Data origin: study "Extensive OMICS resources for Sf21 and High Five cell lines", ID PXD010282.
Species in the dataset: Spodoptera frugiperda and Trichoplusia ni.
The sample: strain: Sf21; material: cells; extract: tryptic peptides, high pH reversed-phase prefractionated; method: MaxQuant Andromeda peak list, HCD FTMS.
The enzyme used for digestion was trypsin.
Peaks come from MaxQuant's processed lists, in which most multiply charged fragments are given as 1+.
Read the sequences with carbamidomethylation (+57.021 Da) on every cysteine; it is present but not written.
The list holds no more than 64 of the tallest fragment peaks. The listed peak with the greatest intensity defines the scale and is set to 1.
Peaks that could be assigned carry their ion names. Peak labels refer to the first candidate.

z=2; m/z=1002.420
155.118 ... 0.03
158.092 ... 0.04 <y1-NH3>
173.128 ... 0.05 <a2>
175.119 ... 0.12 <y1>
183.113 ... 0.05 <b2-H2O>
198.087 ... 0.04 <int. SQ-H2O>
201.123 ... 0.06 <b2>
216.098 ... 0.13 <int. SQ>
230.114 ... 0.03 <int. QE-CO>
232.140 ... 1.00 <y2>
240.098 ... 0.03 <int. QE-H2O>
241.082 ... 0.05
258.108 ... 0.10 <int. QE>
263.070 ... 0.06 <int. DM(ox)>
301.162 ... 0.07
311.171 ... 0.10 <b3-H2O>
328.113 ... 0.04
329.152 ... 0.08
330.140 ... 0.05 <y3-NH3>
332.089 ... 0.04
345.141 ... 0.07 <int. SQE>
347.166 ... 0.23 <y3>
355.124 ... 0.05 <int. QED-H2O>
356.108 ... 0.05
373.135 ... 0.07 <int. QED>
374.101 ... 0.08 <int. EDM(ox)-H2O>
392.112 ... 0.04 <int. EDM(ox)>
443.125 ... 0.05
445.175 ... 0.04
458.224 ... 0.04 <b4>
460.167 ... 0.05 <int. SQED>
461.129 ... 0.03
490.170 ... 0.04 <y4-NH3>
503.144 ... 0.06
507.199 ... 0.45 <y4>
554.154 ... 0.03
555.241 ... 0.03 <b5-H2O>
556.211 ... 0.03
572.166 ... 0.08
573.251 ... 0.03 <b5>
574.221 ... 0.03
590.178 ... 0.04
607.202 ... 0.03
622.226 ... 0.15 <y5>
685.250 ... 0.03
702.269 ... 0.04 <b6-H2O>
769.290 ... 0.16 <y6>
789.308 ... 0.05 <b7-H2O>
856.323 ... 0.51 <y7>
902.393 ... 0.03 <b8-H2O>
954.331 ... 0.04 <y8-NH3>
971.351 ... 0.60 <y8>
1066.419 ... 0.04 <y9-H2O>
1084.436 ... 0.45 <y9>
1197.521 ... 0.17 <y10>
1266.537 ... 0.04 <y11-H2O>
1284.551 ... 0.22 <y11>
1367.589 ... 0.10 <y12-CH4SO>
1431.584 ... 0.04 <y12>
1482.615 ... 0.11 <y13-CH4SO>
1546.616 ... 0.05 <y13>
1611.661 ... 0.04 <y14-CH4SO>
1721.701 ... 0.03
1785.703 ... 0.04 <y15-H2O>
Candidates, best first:
  LSQEDM(ox)SLIDSFDCN(deam)GR | secure, 99%
Molecular formula: C80H126N22O34S2
Share of listed intensity explained: 87%
Order taken from the database: L1-S2, Q3-E4